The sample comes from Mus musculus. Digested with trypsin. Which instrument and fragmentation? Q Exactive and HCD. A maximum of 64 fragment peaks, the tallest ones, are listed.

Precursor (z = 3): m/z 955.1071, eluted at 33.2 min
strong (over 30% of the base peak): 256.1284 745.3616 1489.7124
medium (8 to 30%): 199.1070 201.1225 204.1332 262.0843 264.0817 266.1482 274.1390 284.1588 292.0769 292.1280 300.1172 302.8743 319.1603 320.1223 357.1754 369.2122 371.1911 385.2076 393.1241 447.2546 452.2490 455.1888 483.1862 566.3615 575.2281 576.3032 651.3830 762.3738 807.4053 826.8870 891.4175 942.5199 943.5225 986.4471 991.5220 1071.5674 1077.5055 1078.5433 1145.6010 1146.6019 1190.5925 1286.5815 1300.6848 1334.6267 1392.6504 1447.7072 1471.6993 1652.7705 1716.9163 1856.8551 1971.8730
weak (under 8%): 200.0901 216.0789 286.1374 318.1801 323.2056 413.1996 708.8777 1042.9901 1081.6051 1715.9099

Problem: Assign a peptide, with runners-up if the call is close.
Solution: SVSLTC[Carbamidomethyl]MIN[Deamidated]GFYPSDISVEWEKN[Deamidated]GK (98%)

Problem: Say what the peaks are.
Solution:
  204.1332 y2 +GK
  319.1603 y3 +N[Deamidated]
  447.2546 y4 +K
  576.3032 y5 +E
  762.3738 y6 +W
  891.4175 y7 +E
  1077.5055 y9 +SV
  1190.5925 y10 +I
  1392.6504 y12 +SD
  1489.7124 y13 +P
  745.3616 y13 2+
  1652.7705 y14 +Y
  826.8870 y14 2+
  1856.8551 y16 +GF
  1971.8730 y17 +N[Deamidated]
  986.4471 y17 2+
  1042.9901 y18 2+ +I
  274.1390 b3 +SVS
  1471.6993 y13-H2O
  1286.5815 y22-H2O 2+
  256.1284 b3-H2O
  369.2122 b4-H2O
  201.1225 internal-SL
  262.0843 internal-TC[Carbamidomethyl]
  264.0817 internal-C[Carbamidomethyl]M-CO
  286.1374 internal-IN[Deamidated]G
  292.0769 internal-C[Carbamidomethyl]M
  300.1172 internal-PSD
  320.1223 internal-N[Deamidated]GF
  393.1241 internal-TC[Carbamidomethyl]M
  413.1996 internal-PSDI
  483.1862 internal-N[Deamidated]GFY

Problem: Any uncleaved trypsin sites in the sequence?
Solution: 1, C-terminal to K22.

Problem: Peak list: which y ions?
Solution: y2, y3, y4, y5, y6, y7, y9, y10, y12, y13, y14, y16, y17 and y18.

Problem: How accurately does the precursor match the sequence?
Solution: m/z (calc) = 955.1103; error = -3.4 ppm.